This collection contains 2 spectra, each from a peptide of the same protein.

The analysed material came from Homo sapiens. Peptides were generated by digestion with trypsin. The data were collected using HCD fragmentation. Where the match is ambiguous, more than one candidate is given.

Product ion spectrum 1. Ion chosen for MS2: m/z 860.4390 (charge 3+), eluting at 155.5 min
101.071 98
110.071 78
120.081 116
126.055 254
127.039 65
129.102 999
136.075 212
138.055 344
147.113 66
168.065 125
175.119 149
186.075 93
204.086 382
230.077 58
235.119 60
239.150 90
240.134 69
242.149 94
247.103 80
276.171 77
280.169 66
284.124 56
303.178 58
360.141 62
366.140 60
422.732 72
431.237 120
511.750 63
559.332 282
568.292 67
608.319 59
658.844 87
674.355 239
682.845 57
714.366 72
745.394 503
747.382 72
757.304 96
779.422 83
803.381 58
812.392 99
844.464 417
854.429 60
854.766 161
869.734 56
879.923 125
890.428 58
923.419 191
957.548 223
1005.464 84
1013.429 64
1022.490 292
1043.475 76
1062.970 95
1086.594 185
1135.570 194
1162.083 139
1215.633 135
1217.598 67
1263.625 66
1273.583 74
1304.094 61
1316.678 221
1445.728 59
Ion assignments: 101.071 = Q immonium | 120.081 = b2-18(2+) | 136.075 = Y immonium | 175.119 = y1 | 239.150 = b2-18 | 240.134 = b2-17 | 242.149 = int LQ | 280.169 = y4(2+) | 303.178 = y2 | 360.141 = int TEE | 422.732 = y7(2+) | 431.237 = y3 | 511.750 = b10(2+) | 559.332 = y4 | 568.292 = b11(2+) | 608.319 = y10(2+) | 658.844 = y11(2+) | 674.355 = y5 | 682.845 = b13(2+) | 714.366 = y12-17(2+) | 745.394 = y6 | 779.422 = y13(2+) | 803.381 = b15-17(2+) | 844.464 = y7 | 854.429 = precursor-18(3+) | 854.766 = precursor-17(3+) | 923.419 = b9 | 957.548 = y8 | 1005.464 = b10-17 | 1022.490 = b10 | 1086.594 = y9 | 1135.570 = b11 | 1162.083 = y21(2+) | 1215.633 = y10 | 1217.598 = y22-17(2+) | 1263.625 = b12 | 1316.678 = y11
Leading candidate: KQGGSQSSYVLQTEELVAN[+0.9840]KQQR, 0.99

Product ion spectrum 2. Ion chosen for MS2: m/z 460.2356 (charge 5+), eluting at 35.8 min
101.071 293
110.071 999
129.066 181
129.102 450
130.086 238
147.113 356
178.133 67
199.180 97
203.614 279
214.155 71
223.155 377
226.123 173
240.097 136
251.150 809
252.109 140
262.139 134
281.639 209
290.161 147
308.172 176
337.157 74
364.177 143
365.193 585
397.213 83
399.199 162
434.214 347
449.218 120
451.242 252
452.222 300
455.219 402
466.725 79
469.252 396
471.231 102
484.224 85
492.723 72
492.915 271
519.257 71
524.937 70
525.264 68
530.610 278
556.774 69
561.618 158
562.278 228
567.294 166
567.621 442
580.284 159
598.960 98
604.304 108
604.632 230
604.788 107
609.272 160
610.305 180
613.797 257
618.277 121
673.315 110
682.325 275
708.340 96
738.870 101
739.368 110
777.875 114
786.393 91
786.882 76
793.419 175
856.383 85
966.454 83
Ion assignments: 101.071 = Q immonium | 110.071 = H immonium | 129.102 = y1-18 | 130.086 = y1-17 | 147.113 = y1 | 223.155 = a2 | 251.150 = b2 | 252.109 = int HN | 262.139 = y2 | 281.639 = b6-18(2+) | 290.161 = b3-18 | 308.172 = b3 | 364.177 = y6(2+) | 365.193 = b4 | 399.199 = y3 | 434.214 = b5-18 | 452.222 = b5 | 455.219 = y11(3+) | 471.231 = int QEGR | 492.723 = y8(2+) | 492.915 = y12(3+) | 530.610 = y13(3+) | 556.774 = y9(2+) | 562.278 = b6-18 | 580.284 = b6 | 604.788 = y10-18(2+) | 613.797 = y10(2+) | 673.315 = y11-18(2+) | 682.325 = y11(2+) | 708.340 = b7 | 738.870 = y12(2+) | 739.368 = y12(2+) iso1 | 856.383 = y7
Leading candidate: HLGGSQQLLHNKQEGRDHDK, 0.99

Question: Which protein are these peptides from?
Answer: Semenogelin-1 (SEMG1, P04279).

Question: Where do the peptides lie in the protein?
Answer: HLGGSQQLLHNKQEGRDHDK (99-118), KQGGSQSSYVLQTEELVANKQQR (186-208).

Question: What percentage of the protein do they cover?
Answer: Coverage: 43 of 462 residues, 9%.